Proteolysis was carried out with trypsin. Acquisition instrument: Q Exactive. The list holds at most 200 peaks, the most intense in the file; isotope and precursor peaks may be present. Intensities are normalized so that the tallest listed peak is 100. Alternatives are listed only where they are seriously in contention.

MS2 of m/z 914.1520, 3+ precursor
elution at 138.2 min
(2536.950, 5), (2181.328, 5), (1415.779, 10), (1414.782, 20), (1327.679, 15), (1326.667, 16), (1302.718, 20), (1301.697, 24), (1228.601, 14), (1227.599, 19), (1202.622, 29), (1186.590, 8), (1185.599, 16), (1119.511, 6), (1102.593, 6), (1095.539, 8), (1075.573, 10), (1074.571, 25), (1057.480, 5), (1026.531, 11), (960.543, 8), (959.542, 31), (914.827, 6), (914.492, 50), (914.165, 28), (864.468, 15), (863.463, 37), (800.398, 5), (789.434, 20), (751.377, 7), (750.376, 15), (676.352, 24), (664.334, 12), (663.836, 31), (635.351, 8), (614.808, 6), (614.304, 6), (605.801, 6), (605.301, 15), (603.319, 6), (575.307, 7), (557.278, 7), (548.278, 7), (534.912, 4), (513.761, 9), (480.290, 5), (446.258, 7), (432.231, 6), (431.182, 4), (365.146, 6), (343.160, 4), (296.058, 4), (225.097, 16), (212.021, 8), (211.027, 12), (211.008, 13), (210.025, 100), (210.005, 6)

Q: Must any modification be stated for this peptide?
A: No, there is none to report.

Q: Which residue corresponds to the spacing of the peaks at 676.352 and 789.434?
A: The step is 113.082; leucine or isoleucine (L/I) has residue mass 113.084 and matches it.

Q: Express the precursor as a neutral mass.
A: 2739.434 Da. Working: subtract the proton mass 1.00728 from the m/z, then multiply by 3.

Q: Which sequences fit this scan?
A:
  SHPTLVDIYSNVLVQDGLITEEAVK (99%)

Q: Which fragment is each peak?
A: b8 = 863.463, y9 = 959.542, b12^2 = 663.836, y11 = 1202.622, y10 = 1074.571, y6 = 676.352, y12 = 1301.697, y7 = 789.434, y13 = 1414.782, b11 = 1227.599, y11-17 = 1185.599, b12 = 1326.667, b2 = 225.097, b12 iso1 = 1327.679, b8 iso1 = 864.468, b11-18^2 = 605.301, b7 = 750.376, b11 iso1 = 1228.601, b12^2 iso1 = 664.334, b9 = 1026.531, y10 iso1 = 1075.573, y13 iso1 = 1415.779, b9^2 = 513.761, y9 iso1 = 960.543, b10-18 = 1095.539, b6 = 635.351, y4 = 446.258, y5 = 575.307, b10^2 = 557.278, b7 iso1 = 751.377, b10-18^2 = 548.278, b11^2 = 614.304, b8^2 = 432.231, int(YSN) = 365.146, b11-18^2 iso1 = 605.801, b11^2 iso1 = 614.808, int(VQD) = 343.160

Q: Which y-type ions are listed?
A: y4, y5, y6, y7, y9, y10, y11, y12 and y13.

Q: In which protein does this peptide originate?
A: Putative 2-oxoglutarate dehydrogenase subunit (C3747_9g293, A0A2V2XGN7, Trypanosoma cruzi), residues 505 to 529; number of other genes with the same peptide: 2.

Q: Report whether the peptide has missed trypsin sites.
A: No, none.